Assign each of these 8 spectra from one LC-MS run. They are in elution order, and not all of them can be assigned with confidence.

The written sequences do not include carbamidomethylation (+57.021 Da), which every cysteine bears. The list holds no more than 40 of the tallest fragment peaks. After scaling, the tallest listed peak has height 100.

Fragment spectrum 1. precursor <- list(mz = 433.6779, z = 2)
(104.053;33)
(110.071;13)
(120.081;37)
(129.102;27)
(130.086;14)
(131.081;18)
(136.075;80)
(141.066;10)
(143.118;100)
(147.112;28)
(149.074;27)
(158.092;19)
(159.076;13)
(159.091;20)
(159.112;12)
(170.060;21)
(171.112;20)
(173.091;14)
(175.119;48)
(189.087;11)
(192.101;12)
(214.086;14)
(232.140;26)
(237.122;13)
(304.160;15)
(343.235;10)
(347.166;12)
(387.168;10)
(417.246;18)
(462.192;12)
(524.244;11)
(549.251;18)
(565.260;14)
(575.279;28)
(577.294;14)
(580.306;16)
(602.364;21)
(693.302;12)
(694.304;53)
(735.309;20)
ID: MCLDDGR, probability 50%; else MCIDDGR, probability 50%
Leucine and isoleucine cannot be told apart here.
Neutral mass: 865.341 Da
Ion assignments, taking the likeliest candidate: 104.053 (immonium M), 158.092 (y1-NH3), 175.119 (y1), 232.140 (y2), 347.166 (y3), 462.192 (y4), 575.279 (y5), 735.309 (y6)

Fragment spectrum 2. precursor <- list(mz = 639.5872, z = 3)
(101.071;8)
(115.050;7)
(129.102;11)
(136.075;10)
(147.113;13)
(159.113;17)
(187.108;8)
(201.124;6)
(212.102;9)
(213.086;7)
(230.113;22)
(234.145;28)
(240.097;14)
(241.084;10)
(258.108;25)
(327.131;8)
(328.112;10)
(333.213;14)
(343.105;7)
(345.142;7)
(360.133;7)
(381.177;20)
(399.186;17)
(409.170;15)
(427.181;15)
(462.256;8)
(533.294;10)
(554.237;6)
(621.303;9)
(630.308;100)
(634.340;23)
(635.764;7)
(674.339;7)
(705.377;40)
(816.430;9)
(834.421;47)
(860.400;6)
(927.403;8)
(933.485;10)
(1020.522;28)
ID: GGGGGGGSCYSCGESGHFAR, probability 90%
Monoisotopic mass: 1915.7326 Da | Neutral mass: 1915.740 Da
Ion assignments: 115.050 (b2), 136.075 (immonium Y), 554.237 (y10++), 635.764 (y11++), 674.339 (y6), 860.400 (y8)
Further peaks fit a co-eluting peptide: QESVEATAEVSK/2 at m/z 639.32, with 147.113 (y1), 234.145 (y2), 258.108 (b2), 333.213 (y3), 345.142 (b3), 462.256 (y4), 533.294 (y5), 634.340 (y6), 705.377 (y7), 834.421 (y8), 933.485 (y9), 1020.522 (y10)

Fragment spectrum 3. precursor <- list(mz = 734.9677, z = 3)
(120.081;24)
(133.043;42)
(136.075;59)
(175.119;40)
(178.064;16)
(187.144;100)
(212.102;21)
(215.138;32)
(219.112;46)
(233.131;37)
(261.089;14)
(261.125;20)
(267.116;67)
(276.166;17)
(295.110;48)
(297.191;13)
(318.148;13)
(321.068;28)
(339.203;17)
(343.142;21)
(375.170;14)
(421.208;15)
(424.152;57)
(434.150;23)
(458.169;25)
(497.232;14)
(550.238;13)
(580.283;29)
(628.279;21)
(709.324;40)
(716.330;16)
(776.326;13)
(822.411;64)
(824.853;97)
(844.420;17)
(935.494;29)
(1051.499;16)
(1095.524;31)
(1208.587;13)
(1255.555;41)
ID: YMEMPGGLGDCEFSSHETR, probability 90%
Monoisotopic mass: 2201.8816 Da | Neutral mass: 2201.881 Da
Ion assignments: 120.081 (immonium F), 133.043 (immonium C(cam)), 136.075 (immonium Y), 175.119 (y1), 212.102 (int. PGG), 267.116 (a2), 276.166 (y2), 295.110 (b2), 343.142 (int. MPGG), 424.152 (b3), 497.232 (int. PGGLGD), 716.330 (y6), 776.326 (y14++), 824.853 (y15++)

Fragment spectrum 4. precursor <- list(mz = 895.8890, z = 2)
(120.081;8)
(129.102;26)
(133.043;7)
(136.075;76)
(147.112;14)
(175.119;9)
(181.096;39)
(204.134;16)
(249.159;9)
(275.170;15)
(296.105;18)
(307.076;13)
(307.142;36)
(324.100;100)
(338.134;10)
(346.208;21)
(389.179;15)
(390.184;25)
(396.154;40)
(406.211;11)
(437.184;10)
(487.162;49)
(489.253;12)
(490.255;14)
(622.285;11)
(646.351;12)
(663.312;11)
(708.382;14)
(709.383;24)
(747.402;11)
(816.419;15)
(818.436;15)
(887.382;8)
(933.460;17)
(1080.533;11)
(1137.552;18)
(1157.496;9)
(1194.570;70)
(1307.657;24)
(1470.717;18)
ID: KDENFGEWYSEVCK, probability 90%
Monoisotopic mass: 1789.7618 Da | Neutral mass: 1789.763 Da
Ion assignments: 120.081 (immonium F), 129.102 (y1-H2O), 133.043 (immonium C(cam)), 136.075 (immonium Y), 147.112 (y1), 307.142 (y2), 406.211 (y3), 437.184 (int. WYS), 622.285 (y5), 1157.496 (y9)

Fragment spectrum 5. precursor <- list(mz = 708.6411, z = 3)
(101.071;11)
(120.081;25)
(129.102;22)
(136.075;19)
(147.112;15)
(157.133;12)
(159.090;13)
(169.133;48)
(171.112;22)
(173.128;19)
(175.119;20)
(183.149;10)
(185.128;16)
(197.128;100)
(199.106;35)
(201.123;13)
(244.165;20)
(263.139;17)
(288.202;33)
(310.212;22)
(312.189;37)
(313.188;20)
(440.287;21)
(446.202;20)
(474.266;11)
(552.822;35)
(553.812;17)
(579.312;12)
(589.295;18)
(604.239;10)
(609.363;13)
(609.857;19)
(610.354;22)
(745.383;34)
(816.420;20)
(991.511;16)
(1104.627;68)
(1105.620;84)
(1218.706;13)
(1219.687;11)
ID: MGSDNVWCEGTAAGVDADLR, probability 90%
Monoisotopic mass: 2122.9048 Da | Neutral mass: 2122.901 Da
Ion assignments: 159.090 (immonium W), 175.119 (y1), 288.202 (y2), 474.266 (y4), 589.295 (y5), 604.239 (b6), 745.383 (y7), 816.420 (y8)

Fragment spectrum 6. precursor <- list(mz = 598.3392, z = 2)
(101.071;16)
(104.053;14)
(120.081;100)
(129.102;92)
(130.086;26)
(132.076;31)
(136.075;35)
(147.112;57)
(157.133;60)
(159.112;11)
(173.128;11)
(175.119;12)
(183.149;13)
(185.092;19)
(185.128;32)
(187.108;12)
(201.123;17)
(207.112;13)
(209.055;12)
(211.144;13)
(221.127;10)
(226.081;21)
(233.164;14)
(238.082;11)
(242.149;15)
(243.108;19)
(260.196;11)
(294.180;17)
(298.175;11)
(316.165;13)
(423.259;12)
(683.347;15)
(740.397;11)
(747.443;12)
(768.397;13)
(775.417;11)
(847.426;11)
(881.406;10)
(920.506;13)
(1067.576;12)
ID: KFDLVEGIFK, probability 90%
Monoisotopic mass: 1194.6649 Da | Neutral mass: 1194.664 Da
Ion assignments: 120.081 (immonium F), 129.102 (y1-H2O), 130.086 (y1-NH3), 147.112 (y1), 294.180 (y2), 920.506 (y8), 1067.576 (y9)

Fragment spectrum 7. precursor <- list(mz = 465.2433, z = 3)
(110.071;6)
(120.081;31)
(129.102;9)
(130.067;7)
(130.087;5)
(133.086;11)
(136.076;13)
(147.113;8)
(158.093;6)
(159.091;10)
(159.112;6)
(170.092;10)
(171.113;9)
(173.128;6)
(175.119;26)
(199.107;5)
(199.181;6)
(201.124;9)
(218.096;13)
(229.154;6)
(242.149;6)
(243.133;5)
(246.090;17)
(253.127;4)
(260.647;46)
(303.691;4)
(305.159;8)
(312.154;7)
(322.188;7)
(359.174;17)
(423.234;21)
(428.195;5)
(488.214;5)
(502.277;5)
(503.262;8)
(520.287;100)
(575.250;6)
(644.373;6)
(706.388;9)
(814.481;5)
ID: NMIESLSVPTFR, probability 99%
Monoisotopic mass: 1392.7071 Da | Neutral mass: 1392.708 Da
Ion assignments: 120.081 (immonium F), 158.093 (y1-NH3), 171.113 (int. PT-CO), 173.128 (int. SL-CO), 175.119 (y1), 199.107 (int. PT), 201.124 (int. SL), 218.096 (a2), 243.133 (int. IE), 246.090 (b2), 260.647 (y4++), 305.159 (y2-NH3), 322.188 (y2), 359.174 (b3), 423.234 (y3), 488.214 (b4), 502.277 (y4-H2O), 503.262 (y4-NH3), 520.287 (y4), 575.250 (b5), 706.388 (y6)

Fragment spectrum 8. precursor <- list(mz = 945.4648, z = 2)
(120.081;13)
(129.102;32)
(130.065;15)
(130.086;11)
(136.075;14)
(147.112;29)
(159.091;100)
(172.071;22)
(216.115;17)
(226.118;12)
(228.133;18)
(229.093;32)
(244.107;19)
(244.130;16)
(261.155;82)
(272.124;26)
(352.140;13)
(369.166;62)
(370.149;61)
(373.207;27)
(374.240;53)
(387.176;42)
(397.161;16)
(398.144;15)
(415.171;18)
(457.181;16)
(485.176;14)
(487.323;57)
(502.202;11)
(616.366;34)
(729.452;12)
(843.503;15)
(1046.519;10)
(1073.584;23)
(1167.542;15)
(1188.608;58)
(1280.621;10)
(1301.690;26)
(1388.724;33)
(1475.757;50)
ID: GNGWSSLDETNLELLNK, probability 99%
Monoisotopic mass: 1888.9167 Da | Neutral mass: 1888.915 Da
Ion assignments: 129.102 (y1-H2O), 130.086 (y1-NH3), 147.112 (y1), 159.091 (immonium W), 172.071 (b2), 216.115 (int. GW-CO), 228.133 (int. NL), 229.093 (b3), 244.107 (int. GW), 244.130 (y2-NH3), 261.155 (y2), 374.240 (y3), 387.176 (a4), 397.161 (b4-H2O), 398.144 (b4-NH3), 415.171 (b4), 485.176 (b5-NH3), 487.323 (y4), 502.202 (b5), 616.366 (y5), 729.452 (y6), 1073.584 (y9), 1188.608 (y10), 1301.690 (y11), 1388.724 (y12), 1475.757 (y13)

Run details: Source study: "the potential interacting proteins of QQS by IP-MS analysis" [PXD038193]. Sampled organism(s): Arabidopsis thaliana. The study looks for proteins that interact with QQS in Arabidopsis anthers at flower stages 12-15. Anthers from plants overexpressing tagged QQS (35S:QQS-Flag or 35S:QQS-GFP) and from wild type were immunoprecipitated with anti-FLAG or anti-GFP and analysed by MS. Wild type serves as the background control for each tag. Conditions of this sample: material: anthers; time: flower stage 12-15; genotype: QQS overexpression (35S:QQS-Flag); extract: anti-FLAG immunoprecipitation. Digestion was done with trypsin. Instrument: LTQ, HCD.